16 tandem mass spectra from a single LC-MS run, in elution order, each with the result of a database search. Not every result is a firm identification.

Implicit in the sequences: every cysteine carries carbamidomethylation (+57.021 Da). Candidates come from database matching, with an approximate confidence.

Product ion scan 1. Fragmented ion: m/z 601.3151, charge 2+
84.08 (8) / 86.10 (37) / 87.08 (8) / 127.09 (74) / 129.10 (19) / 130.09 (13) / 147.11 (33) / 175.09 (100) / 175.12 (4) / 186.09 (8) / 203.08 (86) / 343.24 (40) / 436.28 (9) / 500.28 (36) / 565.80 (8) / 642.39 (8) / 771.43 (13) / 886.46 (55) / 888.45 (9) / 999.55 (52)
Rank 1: AMLDENGKPVK
Confidence: 0.99
PTMs: none
Precursor mass error: -1.3 ppm
Intensity explained: 82%
Cleavages seen: 7 of 10
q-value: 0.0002
From protein: Translation initiation factor IF-2 (infB, Q88DV7)
Location: 565-575
Identified fragments: 147.11 is y1+; 343.24 is y3+; 642.39 is y6+; 771.43 is y7+; 886.46 is y8+; 999.55 is y9+; 500.28 is y9++; 565.80 is y10++; 203.08 is b2+; 129.10 is y1-H2O+; 130.09 is y1-NH3+; 175.09 is a2+; 84.08 is imm K-NH3; 86.10 is imm L/I

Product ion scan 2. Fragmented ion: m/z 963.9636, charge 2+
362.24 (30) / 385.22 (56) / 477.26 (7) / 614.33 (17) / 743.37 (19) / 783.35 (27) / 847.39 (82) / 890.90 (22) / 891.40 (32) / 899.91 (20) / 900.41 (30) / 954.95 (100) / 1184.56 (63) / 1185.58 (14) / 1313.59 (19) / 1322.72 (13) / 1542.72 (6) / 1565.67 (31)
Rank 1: RIDTYYGSLDEHDKSK
Confidence: 0.90
PTMs: none
Precursor mass error: +0.4 ppm
Intensity explained: 87%
Cleavages seen: 7 of 15
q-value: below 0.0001
From protein: Histidine-specific outer membrane porin D (opdC, Q88PP9)
Location: 195-210
Identified fragments: 362.24 is y3+; 477.26 is y4+; 614.33 is y5+; 743.37 is y6+; 1542.72 is y13+; 385.22 is b3+; 1184.56 is b10+; 1313.59 is b11+; 1565.67 is b13+; 783.35 is b13++; 847.39 is b14++; 890.90 is b15++; 954.95 is precursor-H2O++; 891.40 is b15++ iso1

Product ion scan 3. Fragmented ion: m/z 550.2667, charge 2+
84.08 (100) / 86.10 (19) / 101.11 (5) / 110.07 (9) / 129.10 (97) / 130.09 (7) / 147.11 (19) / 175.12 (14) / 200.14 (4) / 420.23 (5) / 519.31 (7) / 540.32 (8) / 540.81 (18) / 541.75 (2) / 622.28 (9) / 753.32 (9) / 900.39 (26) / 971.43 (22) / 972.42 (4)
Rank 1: KAFMSDCLK
Confidence: 0.99
PTMs: only the fixed ones
Precursor mass error: -1.2 ppm
Intensity explained: 84%
Cleavages seen: 6 of 8
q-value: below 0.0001
From protein: Phosphate starvation-inducible protein, PSIF (PP_4851, Q88DH4)
Location: 96-104
Identified fragments: 147.11 is y1+; 420.23 is y3+; 622.28 is y5+; 753.32 is y6+; 900.39 is y7+; 971.43 is y8+; 200.14 is b2+; 129.10 is y1-H2O+; 130.09 is y1-NH3+; 101.11 is a1+; 541.75 is precursor-NH3++; 84.08 is imm K-NH3; 86.10 is imm L/I

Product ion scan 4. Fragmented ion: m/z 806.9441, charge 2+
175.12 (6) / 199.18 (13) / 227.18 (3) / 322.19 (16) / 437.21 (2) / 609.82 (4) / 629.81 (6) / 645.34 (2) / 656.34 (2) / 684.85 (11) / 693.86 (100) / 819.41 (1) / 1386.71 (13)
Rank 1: LIPAGTGLAYHSERK
Confidence: 0.90
PTMs: none
Precursor mass error: +0.2 ppm
Intensity explained: 83%
Cleavages seen: 4 of 14
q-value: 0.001
From protein: DNA-directed RNA polymerase subunit beta' (rpoC, Q88QP1)
Location: 1356-1370
Identified fragments: 819.41 is y6+; 609.82 is y11++; 645.34 is y12++; 1386.71 is y13+; 693.86 is y13++; 227.18 is b2+; 437.21 is y7-NH3++; 684.85 is y13-H2O++; 199.18 is a2+

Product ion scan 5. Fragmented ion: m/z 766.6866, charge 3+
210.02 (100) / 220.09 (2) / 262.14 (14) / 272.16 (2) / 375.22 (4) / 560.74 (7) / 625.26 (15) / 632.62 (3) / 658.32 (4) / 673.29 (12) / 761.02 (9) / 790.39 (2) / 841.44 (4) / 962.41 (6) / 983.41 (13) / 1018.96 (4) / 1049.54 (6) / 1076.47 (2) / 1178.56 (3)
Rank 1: TREGNDFYHEMKDSNVLDK
Confidence: 0.90
PTMs: none
Precursor mass error: -0.1 ppm
Intensity explained: 38%
Cleavages seen: 8 of 18
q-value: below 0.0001
From protein: ATP synthase subunit beta (atpD, Q88BX4)
Location: 182-200
Identified fragments: 262.14 is y2+; 375.22 is y3+; 790.39 is y7+; 1178.56 is y10+; 673.29 is b6+; 983.41 is b8+; 560.74 is b9++; 625.26 is b10++; 962.41 is b16++; 1018.96 is b17++; 1076.47 is b18++

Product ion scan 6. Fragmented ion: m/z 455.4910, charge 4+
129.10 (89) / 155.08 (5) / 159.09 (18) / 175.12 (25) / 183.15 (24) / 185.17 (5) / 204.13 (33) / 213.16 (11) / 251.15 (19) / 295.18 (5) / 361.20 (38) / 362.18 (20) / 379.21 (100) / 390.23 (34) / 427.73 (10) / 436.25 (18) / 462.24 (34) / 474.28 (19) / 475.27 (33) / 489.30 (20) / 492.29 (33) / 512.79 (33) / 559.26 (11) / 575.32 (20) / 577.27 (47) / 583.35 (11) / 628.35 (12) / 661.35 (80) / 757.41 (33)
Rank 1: IHVAHAQPLGAFDTWR
Confidence: 0.99
PTMs: none
Precursor mass error: +1.3 ppm
Intensity explained: 48%
Cleavages seen: 8 of 15
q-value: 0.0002
From protein: Precorrin-6Y C(5,15)-methyltransferase (cobL, Q88DJ5)
Location: 372-387
Identified fragments: 175.12 is y1+; 361.20 is y2+; 462.24 is y3+; 577.27 is y4+; 251.15 is b2+; 757.41 is b7+; 379.21 is b7++; 427.73 is b8++; 512.79 is b10++; 559.26 is y4-H2O+; 475.27 is b9-H2O++; 159.09 is imm W
Probable second peptide in the scan: QLHIPLGDVSVGK, 3+, precursor 454.93. Ions: 204.13 is y2+; 390.23 is y4+; 489.30 is y5+; 492.29 is b4+; 661.35 is y7+

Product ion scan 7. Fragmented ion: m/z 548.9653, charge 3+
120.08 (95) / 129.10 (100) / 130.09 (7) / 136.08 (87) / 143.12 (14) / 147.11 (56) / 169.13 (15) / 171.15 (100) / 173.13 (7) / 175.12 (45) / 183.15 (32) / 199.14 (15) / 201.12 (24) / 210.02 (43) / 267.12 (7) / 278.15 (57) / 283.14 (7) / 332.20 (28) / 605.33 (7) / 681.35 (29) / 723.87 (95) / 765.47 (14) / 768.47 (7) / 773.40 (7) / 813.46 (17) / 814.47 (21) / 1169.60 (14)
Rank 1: VVIRAPESGMVLDMK
Confidence: 0.90
PTMs: none
Precursor mass error: +0.1 ppm
Intensity explained: 48%
Cleavages seen: 6 of 14
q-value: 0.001
From protein: Membrane fusion protein (MFP) family protein (PP_1797, Q88LY0)
Location: 291-305
Identified fragments: 147.11 is y1+; 278.15 is y2+; 605.33 is y5+; 723.87 is y13++; 773.40 is y14++; 199.14 is b2+; 765.47 is b7+; 129.10 is y1-H2O+; 130.09 is y1-NH3+; 171.15 is a2+

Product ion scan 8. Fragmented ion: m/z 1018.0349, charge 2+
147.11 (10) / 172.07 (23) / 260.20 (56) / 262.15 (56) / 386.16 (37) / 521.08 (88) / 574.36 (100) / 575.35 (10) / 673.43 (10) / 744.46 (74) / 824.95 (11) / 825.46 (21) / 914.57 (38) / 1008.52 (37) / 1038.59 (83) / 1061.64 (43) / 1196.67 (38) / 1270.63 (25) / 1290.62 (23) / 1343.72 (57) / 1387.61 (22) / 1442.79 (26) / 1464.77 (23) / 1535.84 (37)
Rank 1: GNVDLACDKFAVAVGSGILK isolated at M+1
Confidence: 0.90
PTMs: only the fixed ones
Intensity explained: 57%
Cleavages seen: 11 of 19
Identified fragments: 147.11 is y1+; 260.20 is y2+; 574.36 is y6+; 673.43 is y7+; 744.46 is y8+; 914.57 is y10+; 1061.64 is y11+; 1464.77 is y14+; 1535.84 is y15+; 824.95 is y16++; 172.07 is b2+; 386.16 is b4+; 1290.62 is b12+; 1008.52 is precursor-H2O++; 825.46 is y16++ iso1

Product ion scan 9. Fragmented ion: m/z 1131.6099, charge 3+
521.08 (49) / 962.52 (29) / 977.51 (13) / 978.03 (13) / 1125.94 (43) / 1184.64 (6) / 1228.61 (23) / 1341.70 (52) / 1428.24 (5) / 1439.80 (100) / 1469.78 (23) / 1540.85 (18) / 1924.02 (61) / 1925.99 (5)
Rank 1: KAGPALAAGCTMVLKPASQTPYSALALVELAHR
Confidence: 0.60
Identified fragments: 1439.80 is y13+; 1540.85 is y14+; 1924.02 is y18+; 962.52 is y18++; 1428.24 is y27++; 1228.61 is b13+; 1341.70 is b14+; 1469.78 is b15+; 977.51 is b20++; 1125.94 is precursor-NH3+++

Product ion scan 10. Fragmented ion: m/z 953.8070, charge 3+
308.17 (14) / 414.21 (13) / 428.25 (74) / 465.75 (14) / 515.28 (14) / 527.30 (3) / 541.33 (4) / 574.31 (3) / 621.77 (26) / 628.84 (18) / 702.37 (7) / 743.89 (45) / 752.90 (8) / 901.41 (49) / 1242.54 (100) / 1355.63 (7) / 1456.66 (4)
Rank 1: GIHIDGISHVINFTLPEDPDDYVHR
Confidence: 0.90
PTMs: none
Precursor mass error: +0.1 ppm
Intensity explained: 77%
Cleavages seen: 9 of 24
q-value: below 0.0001
From protein: ATP-dependent RNA helicase RhlB (rhlB, Q88NB7)
Location: 320-344
Identified fragments: 574.31 is y4+; 901.41 is y7+; 1242.54 is y10+; 621.77 is y10++; 1355.63 is y11+; 1456.66 is y12+; 308.17 is b3+; 465.75 is b9++; 515.28 is b10++; 628.84 is b12++; 702.37 is b13++; 752.90 is b14++; 743.89 is b14-H2O++

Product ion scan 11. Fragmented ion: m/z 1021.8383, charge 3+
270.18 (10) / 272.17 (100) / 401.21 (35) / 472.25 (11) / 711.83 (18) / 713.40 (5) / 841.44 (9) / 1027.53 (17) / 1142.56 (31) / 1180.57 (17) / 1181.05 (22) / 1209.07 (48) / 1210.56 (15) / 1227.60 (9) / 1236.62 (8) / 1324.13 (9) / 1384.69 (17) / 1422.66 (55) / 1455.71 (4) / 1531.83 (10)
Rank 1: QLQAQHTEASTTLQAAELDWQQLAEPR
Confidence: 0.90
PTMs: none
Precursor mass error: -4.1 ppm
Intensity explained: 51%
Cleavages seen: 9 of 26
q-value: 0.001
From protein: Nuclease SbcCD subunit C (sbcC, Q88LB1)
Location: 269-295
Identified fragments: 272.17 is y2+; 401.21 is y3+; 472.25 is y4+; 713.40 is y6+; 841.44 is y7+; 1027.53 is y8+; 1142.56 is y9+; 1384.69 is y11+; 1455.71 is y12+

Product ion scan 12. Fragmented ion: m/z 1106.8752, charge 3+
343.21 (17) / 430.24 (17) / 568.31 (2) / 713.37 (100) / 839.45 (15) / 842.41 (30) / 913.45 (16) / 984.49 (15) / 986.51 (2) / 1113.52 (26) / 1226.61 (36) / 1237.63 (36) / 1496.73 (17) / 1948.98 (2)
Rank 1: AVTPGQSVVFYDGEVCLGGGVIEAAEPWSPRA
Confidence: 0.90
PTMs: only the fixed ones
Precursor mass error: +0.3 ppm
Intensity explained: 88%
Cleavages seen: 11 of 31
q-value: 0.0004
From protein: tRNA-specific 2-thiouridylase MnmA (mnmA, Q88FR9)
Location: 343-374
Identified fragments: 343.21 is y3+; 430.24 is y4+; 713.37 is y6+; 842.41 is y7+; 913.45 is y8+; 984.49 is y9+; 1113.52 is y10+; 1226.61 is y11+; 1496.73 is y15+; 839.45 is b9+; 986.51 is b10+

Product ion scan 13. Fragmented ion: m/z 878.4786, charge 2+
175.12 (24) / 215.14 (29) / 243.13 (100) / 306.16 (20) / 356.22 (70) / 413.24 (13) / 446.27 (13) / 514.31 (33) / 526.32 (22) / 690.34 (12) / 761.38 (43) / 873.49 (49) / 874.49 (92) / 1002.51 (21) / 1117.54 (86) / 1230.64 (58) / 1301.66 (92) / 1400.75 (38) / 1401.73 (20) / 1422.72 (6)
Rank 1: ELIVAIDQLAEDASLR
Confidence: 0.50
Other possibilities: ELIVALDQLAEDASLR (0.50)
Identified fragments under the best match: 175.12 is y1+; 446.27 is y4+; 690.34 is y6+; 761.38 is y7+; 1002.51 is y9+; 1117.54 is y10+; 1230.64 is y11+; 1301.66 is y12+; 1400.75 is y13+; 243.13 is b2+; 356.22 is b3+; 526.32 is b5+; 215.14 is a2+

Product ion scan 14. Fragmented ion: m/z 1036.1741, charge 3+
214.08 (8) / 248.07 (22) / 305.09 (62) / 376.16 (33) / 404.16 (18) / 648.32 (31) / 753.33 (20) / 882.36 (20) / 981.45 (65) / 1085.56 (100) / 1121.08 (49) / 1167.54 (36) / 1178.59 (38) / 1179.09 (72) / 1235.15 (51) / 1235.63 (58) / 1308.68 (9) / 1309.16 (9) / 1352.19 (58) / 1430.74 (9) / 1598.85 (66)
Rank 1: SCGVSFLDAPTEMLPAALHYLGKPTDSTK
Confidence: 0.90
PTMs: only the fixed ones
Precursor mass error: -4.7 ppm
Intensity explained: 73%
Cleavages seen: 10 of 28
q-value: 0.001
From protein: Spermidine/putrescine ABC transporter-periplasmic subunit (spuD, Q88CJ9)
Location: 170-198
Identified fragments: 648.32 is y6+; 1598.85 is y15+; 1085.56 is y20++; 1121.08 is y21++; 1178.59 is y22++; 1235.15 is y23++; 1308.68 is y24++; 1352.19 is y25++; 248.07 is b2+; 305.09 is b3+; 404.16 is b4+; 376.16 is a4+; 1179.09 is y22++ iso1

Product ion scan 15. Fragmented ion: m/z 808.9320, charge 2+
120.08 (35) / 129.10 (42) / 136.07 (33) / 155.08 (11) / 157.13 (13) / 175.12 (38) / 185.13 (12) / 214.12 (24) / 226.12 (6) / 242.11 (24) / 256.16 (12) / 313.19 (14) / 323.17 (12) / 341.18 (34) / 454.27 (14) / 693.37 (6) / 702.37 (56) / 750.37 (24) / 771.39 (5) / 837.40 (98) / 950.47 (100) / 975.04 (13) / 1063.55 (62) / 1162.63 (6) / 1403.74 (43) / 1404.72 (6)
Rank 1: VNPGSVILSAEMMLR
Confidence: 0.99
PTMs: none
Precursor mass error: +4.2 ppm
Intensity explained: 73%
Cleavages seen: 7 of 14
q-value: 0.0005
From protein: Isocitrate dehydrogenase [NADP] (icd, Q88FS2)
Location: 353-367
Identified fragments: 175.12 is y1+; 750.37 is y6+; 837.40 is y7+; 950.47 is y8+; 1063.55 is y9+; 1162.63 is y10+; 1403.74 is y13+; 702.37 is y13++; 214.12 is b2+; 693.37 is y13-H2O++; 155.08 is PG internal; 242.11 is PGS internal; 341.18 is PGSV internal; 454.27 is PGSVI internal

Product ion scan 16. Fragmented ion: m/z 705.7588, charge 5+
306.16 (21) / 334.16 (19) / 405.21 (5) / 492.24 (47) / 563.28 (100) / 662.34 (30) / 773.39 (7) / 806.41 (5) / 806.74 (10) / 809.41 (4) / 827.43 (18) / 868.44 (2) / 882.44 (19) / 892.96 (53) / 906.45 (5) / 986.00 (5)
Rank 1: IAFDPQHTPPRELSKDEIQDVIDAFVASTER
Confidence: 0.90
PTMs: none
Precursor mass error: -0.2 ppm
Intensity explained: 65%
Cleavages seen: 8 of 30
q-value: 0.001
From protein: Xenobiotic reductase (PP_1478, Q88MU0)
Location: 135-165
Identified fragments: 405.21 is y3+; 492.24 is y4+; 563.28 is y5+; 662.34 is y6+; 809.41 is y7+; 773.39 is b20+++; 806.41 is b21+++; 882.44 is b23+++; 806.74 is b21+++ iso1

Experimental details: Taxonomy: Pseudomonas putida KT2440. Sample conditions: strain: PaW85 (KT2440 isogenic); material: whole cells; genotype: wild type; medium: M9 glucose + casamino acids; time: mid-log phase. Digested with trypsin. Which instrument? LTQ Orbitrap XL.